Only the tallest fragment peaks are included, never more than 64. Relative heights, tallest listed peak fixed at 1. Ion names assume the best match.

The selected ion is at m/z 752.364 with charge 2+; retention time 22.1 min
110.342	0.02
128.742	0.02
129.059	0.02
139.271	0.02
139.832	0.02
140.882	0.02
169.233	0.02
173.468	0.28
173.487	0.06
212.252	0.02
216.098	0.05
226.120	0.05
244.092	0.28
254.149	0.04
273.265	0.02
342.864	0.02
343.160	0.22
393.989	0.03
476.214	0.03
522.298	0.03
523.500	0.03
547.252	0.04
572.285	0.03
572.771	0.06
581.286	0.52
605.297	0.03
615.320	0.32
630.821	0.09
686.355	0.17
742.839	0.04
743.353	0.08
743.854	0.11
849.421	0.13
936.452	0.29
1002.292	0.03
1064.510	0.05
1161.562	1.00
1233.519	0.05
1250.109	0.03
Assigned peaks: 615.320 y6 | 686.355 y7 | 849.421 y8 | 936.452 y9 | 1064.510 y10 | 1161.562 y11 | 581.286 y11++ | 630.821 y12++ | 244.092 b2 | 343.160 b3 | 572.285 y11-H2O++ | 572.771 y11-NH3++ | 216.098 a2 | 743.353 precursor-H2O++ | 743.854 precursor-NH3++ | 226.120 PQ internal | 476.214 PQSY internal | 547.252 PQSYA internal
Proposed peptide: NEVPQSYAPGSAQR
ID confidence: 99%
Mods: none | Elemental formula: C63H98N20O23 | Share of listed intensity explained: 81% | Protein's organism: Schizosaccharomyces japonicus

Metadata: Biological source: Schizosaccharomyces japonicus. Proteins were digested with trypsin. Mass spectrometer Orbitrap Fusion, fragmentation HCD.